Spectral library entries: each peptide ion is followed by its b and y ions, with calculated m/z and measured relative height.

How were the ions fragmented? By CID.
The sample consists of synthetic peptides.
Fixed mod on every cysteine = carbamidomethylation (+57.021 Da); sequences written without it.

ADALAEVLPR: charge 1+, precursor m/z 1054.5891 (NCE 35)
	868.53 : 1000 <y(8)>
	484.32 : 70 <y(4)>
	670.34 : 30 <b(7)>
	797.49 : 20 <y(7)>
	385.26 : 10 <y(3)>
	684.40 : 10 <y(6)>

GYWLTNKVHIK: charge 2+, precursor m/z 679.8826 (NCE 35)
	550.29 : 1000 <b(9) 2+>
	839.51 : 680 <y(7)>
	606.83 : 560 <b(10) 2+>
	569.84 : 550 <y(9) 2+>
	952.59 : 360 <y(8)>
	621.30 : 350 <b(5)>
	407.17 : 310 <b(3)>
	962.51 : 290 <b(8)>
	1099.57 : 270 <b(9)>
	738.46 : 230 <y(6)>
	651.37 : 210 <y(10) 2+>
	1212.65 : 210 <b(10)>
	496.32 : 200 <y(4)>
	397.26 : 170 <y(3)>
	260.20 : 100 <y(2)>
	624.42 : 100 <y(5)>
	476.80 : 90 <y(8) 2+>
	520.26 : 70 <b(4)>
	1138.67 : 70 <y(9)>
	863.44 : 50 <b(7)>
	735.35 : 30 <b(6)>
	420.26 : 20 <y(7) 2+>
	221.09 : 10 <b(2)>

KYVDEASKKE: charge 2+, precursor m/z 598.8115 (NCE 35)
	525.28 : 1000 <b(9) 2+>
	921.47 : 520 <b(8)>
	534.76 : 440 <y(9) 2+>
	506.26 : 310 <b(4)>
	1068.52 : 260 <y(9)>
	905.46 : 230 <y(8)>
	793.37 : 190 <b(7)>
	806.39 : 180 <y(7)>
	691.36 : 170 <y(6)>
	276.16 : 140 <y(2)>
	404.25 : 70 <y(3)>
	491.28 : 60 <y(4)>
	397.19 : 50 <b(7) 2+>
	706.34 : 40 <b(6)>
	292.17 : 30 <b(2)>
	346.18 : 20 <y(6) 2+>
	391.23 : 20 <b(3)>
	562.32 : 20 <y(5)>
	1049.56 : 10 <b(9)>

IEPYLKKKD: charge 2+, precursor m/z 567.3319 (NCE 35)
	446.27 : 1000 <y(7) 2+>
	500.81 : 530 <b(8) 2+>
	891.53 : 230 <y(7)>
	503.25 : 110 <b(4)>
	397.74 : 90 <y(6) 2+>
	510.79 : 90 <y(8) 2+>
	243.13 : 80 <b(2)>
	631.41 : 50 <y(5)>
	872.52 : 40 <b(7)>
	262.14 : 30 <y(2)>
	340.19 : 20 <b(3)>
	390.23 : 20 <y(3)>
	518.33 : 20 <y(4)>
	744.43 : 20 <b(6)>
	372.72 : 10 <b(6) 2+>
	616.33 : 10 <b(5)>
	794.48 : 10 <y(6)>

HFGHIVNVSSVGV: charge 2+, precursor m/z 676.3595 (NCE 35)
	617.82 : 1000 <b(12) 2+>
	589.31 : 428 <b(11) 2+>
	904.48 : 322 <b(8)>
	539.78 : 214 <b(10) 2+>
	452.74 : 161 <b(8) 2+>
	496.26 : 143 <b(9) 2+>
	691.37 : 143 <b(6)>
	991.51 : 125 <b(9)>
	448.24 : 107 <y(5)>
	592.30 : 71 <b(5)>
	805.41 : 71 <b(7)>
	1078.54 : 71 <b(10)>
	274.18 : 54 <y(3)>
	403.21 : 54 <b(7) 2+>
	547.31 : 54 <y(6)>
	661.35 : 54 <y(7)>
	760.42 : 54 <y(8)>
	479.21 : 36 <b(4)>
	607.83 : 36 <y(12) 2+>
	1067.58 : 36 <y(11)>
	285.13 : 18 <b(2)>
	361.21 : 18 <y(4)>
	534.30 : 18 <y(11) 2+>

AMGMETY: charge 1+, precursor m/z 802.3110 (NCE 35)
	621.24 : 1000 <b(6)>
	520.19 : 525 <b(5)>
	600.23 : 141 <y(5)>
	412.17 : 91 <y(3)>
	391.15 : 81 <b(4)>
	260.11 : 71 <b(3)>
	283.13 : 30 <y(2)>
	543.21 : 30 <y(4)>
	731.27 : 30 <y(6)>

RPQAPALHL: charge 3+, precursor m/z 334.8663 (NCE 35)
	275.66 : 1000 <b(5) 2+>
	453.28 : 550 <y(4)>
	550.31 : 530 <b(5)>
	254.16 : 350 <b(2)>
	375.22 : 320 <y(7) 2+>
	227.13 : 280 <b(4) 2+>
	382.24 : 270 <y(3)>
	311.18 : 80 <b(6) 2+>
	191.61 : 60 <b(3) 2+>
	269.16 : 30 <y(2)>
	436.25 : 30 <b(8) 2+>
	367.72 : 20 <b(7) 2+>
	621.37 : 20 <y(6)>

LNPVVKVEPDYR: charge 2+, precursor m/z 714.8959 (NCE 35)
	601.33 : 1000 <y(10) 2+>
	338.18 : 900 <y(2)>
	1091.61 : 760 <b(10)>
	778.37 : 350 <y(6)>
	906.47 : 340 <y(7)>
	679.30 : 290 <y(5)>
	1005.54 : 220 <y(8)>
	550.26 : 200 <y(4)>
	879.53 : 190 <b(8)>
	750.49 : 180 <b(7)>
	523.32 : 140 <b(5)>
	424.26 : 110 <b(4)>
	1201.66 : 90 <y(10)>
	658.35 : 80 <y(11) 2+>
	651.42 : 60 <b(6)>
	228.13 : 40 <b(2)>
	453.21 : 40 <y(3)>
	503.27 : 40 <y(8) 2+>
	1104.60 : 30 <y(9)>
	325.19 : 20 <b(3)>
	440.27 : 20 <b(8) 2+>
	488.79 : 20 <b(9) 2+>
	552.81 : 20 <y(9) 2+>
	627.84 : 20 <b(11) 2+>
	1254.67 : 20 <b(11)>

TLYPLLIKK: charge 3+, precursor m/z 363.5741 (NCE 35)
	437.79 : 1000 <y(7) 2+>
	215.14 : 120 <b(2)>
	494.33 : 50 <y(8) 2+>
	356.26 : 30 <y(6) 2+>
	388.29 : 10 <y(3)>
	501.38 : 10 <y(4)>

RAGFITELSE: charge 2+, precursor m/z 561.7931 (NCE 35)
	888.49 : 1000 <b(8)>
	488.27 : 570 <b(9) 2+>
	235.09 : 540 <y(2)>
	775.41 : 400 <b(7)>
	975.53 : 400 <b(9)>
	444.75 : 300 <b(8) 2+>
	545.32 : 300 <b(5)>
	348.18 : 150 <y(3)>
	646.37 : 150 <b(6)>
	578.27 : 140 <y(5)>
	477.22 : 100 <y(4)>
	432.24 : 80 <b(4)>
	691.35 : 50 <y(6)>
	388.21 : 40 <b(7) 2+>
	895.44 : 20 <y(8)>

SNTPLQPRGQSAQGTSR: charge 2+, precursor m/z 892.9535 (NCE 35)
	849.44 : 1000 <y(16) 2+>
	741.89 : 760 <y(14) 2+>
	619.32 : 360 <y(6)>
	420.22 : 240 <y(4)>
	572.79 : 240 <y(11) 2+>
	792.42 : 240 <y(15) 2+>
	1237.63 : 240 <b(12)>
	1365.69 : 240 <b(13)>
	1610.79 : 240 <b(16)>
	1079.56 : 200 <b(10)>
	1422.71 : 200 <b(14)>
	706.35 : 160 <y(7)>
	834.41 : 160 <y(8)>
	1166.59 : 160 <b(11)>
	548.28 : 120 <y(5)>
	636.82 : 120 <y(12) 2+>
	583.80 : 80 <b(11) 2+>
	641.33 : 80 <b(6)>
	711.86 : 80 <b(14) 2+>
	805.90 : 80 <b(16) 2+>
	1144.58 : 80 <y(11)>
	1272.64 : 80 <y(12)>
	1482.78 : 80 <y(14)>
	1523.76 : 80 <b(15)>
	363.20 : 40 <y(3)>
	513.27 : 40 <b(5)>
	524.27 : 40 <y(10) 2+>
	693.37 : 40 <y(13) 2+>
	951.50 : 40 <b(9)>

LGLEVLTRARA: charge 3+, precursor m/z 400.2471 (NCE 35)
	543.32 : 1000 <y(10) 2+>
	514.81 : 580 <y(9) 2+>
	458.27 : 340 <y(8) 2+>
	171.11 : 80 <b(2)>
	393.75 : 80 <y(7) 2+>
	344.22 : 50 <y(6) 2+>
	284.20 : 20 <b(3)>
	287.67 : 10 <y(5) 2+>

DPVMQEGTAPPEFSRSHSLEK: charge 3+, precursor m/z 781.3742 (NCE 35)
	1015.98 : 1000 <y(18) 2+>
	707.36 : 950 <y(12) 2+>
	821.88 : 900 <b(15) 2+>
	886.43 : 780 <y(16) 2+>
	950.46 : 780 <y(17) 2+>
	742.88 : 550 <y(13) 2+>
	700.30 : 220 <b(6)>
	312.16 : 150 <b(3)>
	929.40 : 150 <b(9)>
	1065.52 : 150 <y(19) 2+>
	571.25 : 120 <b(5)>
	793.40 : 120 <y(14) 2+>
	443.20 : 110 <b(4)>
	757.32 : 70 <b(7)>
	933.93 : 70 <b(17) 2+>
	858.37 : 60 <b(8)>
	1098.50 : 40 <b(20) 2+>
	545.79 : 30 <y(9) 2+>
	389.24 : 20 <y(3)>
	658.83 : 20 <y(11) 2+>
	1413.71 : 20 <y(12)>
	476.27 : 10 <y(4)>
	610.31 : 10 <y(10) 2+>
	977.44 : 10 <b(18) 2+>
	1090.56 : 10 <y(9)>

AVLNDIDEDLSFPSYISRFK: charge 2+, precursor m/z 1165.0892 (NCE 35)
	997.55 : 1000 <y(8)>
	1344.73 : 465 <y(11)>
	1231.65 : 310 <y(10)>
	1588.80 : 296 <y(13)>
	1080.04 : 268 <y(18) 2+>
	1144.61 : 268 <y(9)>
	908.96 : 239 <y(15) 2+>
	985.45 : 155 <b(9)>
	1023.49 : 141 <y(17) 2+>
	1459.76 : 141 <y(12)>
	966.47 : 113 <y(16) 2+>
	1703.83 : 113 <y(14)>
	537.31 : 99 <y(4)>
	870.42 : 99 <b(8)>
	900.49 : 85 <y(7)>
	1092.04 : 85 <b(19) 2+>
	626.35 : 70 <b(6)>
	650.40 : 70 <y(5)>
	813.46 : 70 <y(6)>
	852.42 : 70 <y(14) 2+>
	1098.53 : 70 <b(10)>
	1129.57 : 70 <y(19) 2+>
	513.27 : 56 <b(5)>
	741.38 : 56 <b(7)>
	1018.50 : 56 <b(18) 2+>
	1816.91 : 56 <y(15)>
	672.87 : 42 <y(11) 2+>
	794.90 : 42 <y(13) 2+>
	1332.63 : 42 <b(12)>
	730.38 : 28 <y(12) 2+>
	1185.56 : 28 <b(11)>
	450.28 : 14 <y(3)>
	1429.68 : 14 <b(13)>
	1679.78 : 14 <b(15)>
	1792.86 : 14 <b(16)>